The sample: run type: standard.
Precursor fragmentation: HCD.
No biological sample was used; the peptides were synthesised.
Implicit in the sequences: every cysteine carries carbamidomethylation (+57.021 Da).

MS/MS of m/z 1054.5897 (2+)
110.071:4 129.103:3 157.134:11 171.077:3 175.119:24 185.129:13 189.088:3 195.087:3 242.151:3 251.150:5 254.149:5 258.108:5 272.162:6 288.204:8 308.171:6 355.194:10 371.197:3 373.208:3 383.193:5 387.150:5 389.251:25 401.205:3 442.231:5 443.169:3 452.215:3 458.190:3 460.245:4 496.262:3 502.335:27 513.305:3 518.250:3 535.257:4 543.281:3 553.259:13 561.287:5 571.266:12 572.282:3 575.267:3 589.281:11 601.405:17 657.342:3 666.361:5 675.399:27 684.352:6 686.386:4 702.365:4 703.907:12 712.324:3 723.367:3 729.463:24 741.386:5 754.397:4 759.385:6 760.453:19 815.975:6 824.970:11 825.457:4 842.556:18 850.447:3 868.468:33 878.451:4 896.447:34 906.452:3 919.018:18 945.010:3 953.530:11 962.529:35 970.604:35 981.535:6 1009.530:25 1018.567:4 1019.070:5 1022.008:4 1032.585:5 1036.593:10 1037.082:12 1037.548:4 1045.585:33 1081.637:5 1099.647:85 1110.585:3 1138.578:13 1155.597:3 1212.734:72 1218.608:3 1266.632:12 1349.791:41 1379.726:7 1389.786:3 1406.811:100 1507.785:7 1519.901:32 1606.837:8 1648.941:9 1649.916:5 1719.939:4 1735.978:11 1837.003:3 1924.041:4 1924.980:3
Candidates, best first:
1) ALSTSELGHLEQLQVLTLR | almost certain
Modifications: none | Chemical formula: C92H158N26O30 | Share of listed intensity explained: 85% | Cleavages seen: 18 of 18 | Order taken from the database: none
Annotated peaks: 175.119 y1, 288.204 y2, 389.251 y3, 502.335 y4, 601.405 y5, 729.463 y6, 842.556 y7, 970.604 y8, 1099.647 y9, 1212.734 y10, 1349.791 y11, 675.399 y11^2, 1406.811 y12, 703.907 y12^2, 1519.901 y13, 760.453 y13^2, 1648.941 y14, 824.970 y14^2, 1735.978 y15, 1837.003 y16, 919.018 y16^2, 1924.041 y17, 962.529 y17^2, 1019.070 y18^2, 185.129 b2, 272.162 b3, 373.208 b4, 460.245 b5, 589.281 b6, 702.365 b7, 759.385 b8, 896.447 b9, 1009.530 b10, 1138.578 b11, 1266.632 b12, 1379.726 b13, 1507.785 b14, 754.397 b14^2, 1606.837 b15, 1719.939 b16, 1081.637 y9-18, 1389.786 y12-17, 815.975 y14-18^2, 953.530 y17-18^2, 254.149 b3-18, 355.194 b4-18, 442.231 b5-18, 571.266 b6-18, 684.352 b7-18, 741.386 b8-18, 878.451 b9-18, 496.262 b10-18^2, 157.134 a2, 561.287 a6, 981.535 a10, 1110.585 a11, 1045.585 parent-18^2, 171.077 int ST-18, 189.088 int ST, 195.087 int GH, 242.151 int QL, 251.150 int HL, 258.108 int EQ, 308.171 int LGH, 110.071 H immonium